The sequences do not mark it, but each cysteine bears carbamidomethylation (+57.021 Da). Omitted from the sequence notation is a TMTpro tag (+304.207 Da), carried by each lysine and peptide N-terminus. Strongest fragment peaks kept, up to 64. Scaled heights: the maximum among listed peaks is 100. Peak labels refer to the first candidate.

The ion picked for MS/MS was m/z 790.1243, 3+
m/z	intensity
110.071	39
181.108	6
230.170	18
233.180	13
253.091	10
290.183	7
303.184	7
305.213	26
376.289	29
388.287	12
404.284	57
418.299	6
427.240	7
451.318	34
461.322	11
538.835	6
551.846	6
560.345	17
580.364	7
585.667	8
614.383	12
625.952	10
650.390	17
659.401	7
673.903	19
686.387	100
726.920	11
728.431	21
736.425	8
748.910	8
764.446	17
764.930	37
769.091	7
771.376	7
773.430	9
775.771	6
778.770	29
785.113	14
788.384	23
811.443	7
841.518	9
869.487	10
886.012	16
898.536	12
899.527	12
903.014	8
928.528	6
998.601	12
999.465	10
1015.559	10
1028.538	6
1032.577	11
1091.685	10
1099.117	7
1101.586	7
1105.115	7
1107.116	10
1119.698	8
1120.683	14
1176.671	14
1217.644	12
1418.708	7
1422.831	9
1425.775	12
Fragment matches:
  110.071 H immonium
  451.318 y1
  461.322 b1
  551.846 b7-NH3 2+
  560.345 b7 2+
  614.383 y2
  686.387 b9 2+
  726.920 b10-H2O 2+
  728.431 y3
  764.446 b11 2+
  841.518 y4
  869.487 b13-NH3 2+
  898.536 y5
  1119.698 b7
Best hit: RPAILTYHDVGLNYK
Reliability: near certain
Modified residues: only the fixed ones
Elemental formula: C97[13C]14H176N24[15N]4O28
Theoretical neutral mass: 2367.3560 Da
Share of listed intensity explained: 33%
Cleavages seen: 8 of 14
Species: Homo sapiens
Precursor neutral mass: 2367.351 Da

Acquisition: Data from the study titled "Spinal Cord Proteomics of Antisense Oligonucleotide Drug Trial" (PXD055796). Sample origin: Homo sapiens. Recorded for this sample: run type: fraction series; material: spinal cord tissue; extract: high-pH reversed-phase peptide fraction; fraction: 24. The digestion used trypsin. Setup: Orbitrap Astral, HCD.